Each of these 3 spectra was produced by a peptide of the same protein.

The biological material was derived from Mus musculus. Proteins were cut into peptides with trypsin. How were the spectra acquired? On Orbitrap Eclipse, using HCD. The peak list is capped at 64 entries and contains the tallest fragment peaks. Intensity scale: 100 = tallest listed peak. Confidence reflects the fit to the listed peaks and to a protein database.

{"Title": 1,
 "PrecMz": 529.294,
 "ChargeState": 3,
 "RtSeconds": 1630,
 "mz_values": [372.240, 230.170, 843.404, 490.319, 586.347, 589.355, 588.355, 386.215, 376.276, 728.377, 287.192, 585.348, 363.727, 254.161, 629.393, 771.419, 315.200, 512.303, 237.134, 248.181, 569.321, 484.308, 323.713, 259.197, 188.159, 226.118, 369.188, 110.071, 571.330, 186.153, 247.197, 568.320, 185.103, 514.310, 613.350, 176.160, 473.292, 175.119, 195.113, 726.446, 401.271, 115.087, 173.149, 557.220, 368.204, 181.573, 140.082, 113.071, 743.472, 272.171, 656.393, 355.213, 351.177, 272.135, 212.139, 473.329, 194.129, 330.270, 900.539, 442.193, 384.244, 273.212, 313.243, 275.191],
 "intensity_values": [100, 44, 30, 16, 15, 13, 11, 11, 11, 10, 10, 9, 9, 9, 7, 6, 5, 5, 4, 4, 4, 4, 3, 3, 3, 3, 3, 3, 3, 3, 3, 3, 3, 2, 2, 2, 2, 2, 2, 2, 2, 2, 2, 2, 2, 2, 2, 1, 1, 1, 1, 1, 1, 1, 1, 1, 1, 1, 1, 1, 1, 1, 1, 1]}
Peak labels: 376.276 y1; 490.319 y2; 323.713 y3(2+); 743.472 y4; 372.240 y4(2+); 287.192 b1; 384.244 b2; 512.303 b3; 613.350 b4; 728.377 b5; 843.404 b6; 473.292 y2-NH3; 629.393 y3-NH3; 315.200 y3-NH3(2+); 726.446 y4-NH3; 363.727 y4-NH3(2+); 259.197 a1; 484.308 a3; 226.118 PQ internal; 254.161 PR internal; 368.204 PRN internal; 369.188 DPR internal; 442.193 PQTD internal; 557.220 PQTDD internal; 230.170 tag ion
Proposed sequence: (+229.16)-GPQTDDPRNK(+229.16) - 99%

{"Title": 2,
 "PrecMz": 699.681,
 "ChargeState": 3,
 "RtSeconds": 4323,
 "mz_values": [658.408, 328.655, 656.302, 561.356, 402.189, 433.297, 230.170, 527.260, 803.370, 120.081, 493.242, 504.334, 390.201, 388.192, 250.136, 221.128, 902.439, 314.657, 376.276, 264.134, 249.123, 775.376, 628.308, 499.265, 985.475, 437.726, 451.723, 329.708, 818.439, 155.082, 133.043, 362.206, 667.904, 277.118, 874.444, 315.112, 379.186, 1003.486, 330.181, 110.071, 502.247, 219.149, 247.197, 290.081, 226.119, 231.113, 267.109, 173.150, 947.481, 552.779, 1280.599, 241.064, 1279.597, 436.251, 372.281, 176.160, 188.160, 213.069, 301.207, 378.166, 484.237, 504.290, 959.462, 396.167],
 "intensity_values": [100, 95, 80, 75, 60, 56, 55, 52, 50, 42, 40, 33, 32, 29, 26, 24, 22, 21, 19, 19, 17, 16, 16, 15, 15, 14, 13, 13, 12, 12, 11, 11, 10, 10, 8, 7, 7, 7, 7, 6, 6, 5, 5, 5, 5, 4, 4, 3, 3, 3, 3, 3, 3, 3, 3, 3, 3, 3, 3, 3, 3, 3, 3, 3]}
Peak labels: 376.276 y1; 433.297 y2; 504.334 y3; 561.356 y4; 658.408 y5; 329.708 y5(2+); 818.439 y6; 947.481 y7; 390.201 b1; 527.260 b2; 264.134 b2(2+); 656.302 b3; 328.655 b3(2+); 803.370 b4; 402.189 b4(2+); 902.439 b5; 451.723 b5(2+); 1003.486 b6; 502.247 b6(2+); 1279.597 b8; 985.475 b6-H2O; 493.242 b6-H2O(2+); 362.206 a1; 499.265 a2; 628.308 a3; 775.376 a4; 874.444 a5; 155.082 PG internal; 221.128 TF-CO internal; 226.119 PGA internal; 231.113 TF-H2O internal; 249.123 TF internal; 267.109 HE internal; 277.118 EF internal; 290.081 EC(+57.02) internal; 315.112 C(+57.02)PG internal; 378.166 TFE internal; 110.071 imm H; 120.081 imm F; 133.043 imm C(cam); 230.170 tag ion; 1280.599 b8 isotope
Proposed sequence: (+229.16)-C(+57.02)HEFVTFEC(+57.02)PGAGK(+229.16) - 99%

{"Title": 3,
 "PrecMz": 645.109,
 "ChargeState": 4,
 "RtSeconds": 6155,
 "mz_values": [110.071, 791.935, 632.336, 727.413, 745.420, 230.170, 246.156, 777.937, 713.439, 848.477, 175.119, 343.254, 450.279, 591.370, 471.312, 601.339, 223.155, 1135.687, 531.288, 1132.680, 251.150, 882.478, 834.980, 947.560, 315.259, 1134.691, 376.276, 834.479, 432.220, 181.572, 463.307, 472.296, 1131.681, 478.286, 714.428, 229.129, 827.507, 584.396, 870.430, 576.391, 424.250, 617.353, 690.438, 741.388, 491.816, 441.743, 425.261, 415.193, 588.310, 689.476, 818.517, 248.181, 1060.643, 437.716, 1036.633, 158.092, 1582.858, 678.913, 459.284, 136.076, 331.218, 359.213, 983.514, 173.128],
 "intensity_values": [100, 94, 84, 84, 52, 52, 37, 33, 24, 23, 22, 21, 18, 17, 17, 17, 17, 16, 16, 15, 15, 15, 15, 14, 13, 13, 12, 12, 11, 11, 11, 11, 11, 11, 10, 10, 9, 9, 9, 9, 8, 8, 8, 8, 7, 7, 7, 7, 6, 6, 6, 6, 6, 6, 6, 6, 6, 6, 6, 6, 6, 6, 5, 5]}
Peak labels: 175.119 y1; 246.156 y2; 432.220 y4; 531.288 y5; 632.336 y6; 745.420 y7; 882.478 y8; 441.743 y8(2+); 343.254 b1; 471.312 b2; 584.396 b3; 713.439 b4; 491.816 b6(2+); 727.413 b11(2+); 1582.858 b12; 791.935 b12(2+); 848.477 b13(2+); 158.092 y1-NH3; 229.129 y2-NH3; 415.193 y4-NH3; 1036.633 b7-NH3; 315.259 a1; 223.155 IH-CO internal; 251.150 IH internal; 110.071 imm H; 230.170 tag ion
Proposed sequence: (+229.16)-LQLEIRAPTSDEIHITVGEAR - 99%

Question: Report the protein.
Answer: Protein kinase C gamma type (Prkcg, P63318).

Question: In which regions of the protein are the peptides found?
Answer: CHEFVTFECPGAGK (77-90), GPQTDDPRNK (91-100), LQLEIRAPTSDEIHITVGEAR (161-181).

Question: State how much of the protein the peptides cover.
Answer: 45 of 697 residues, which is 6%.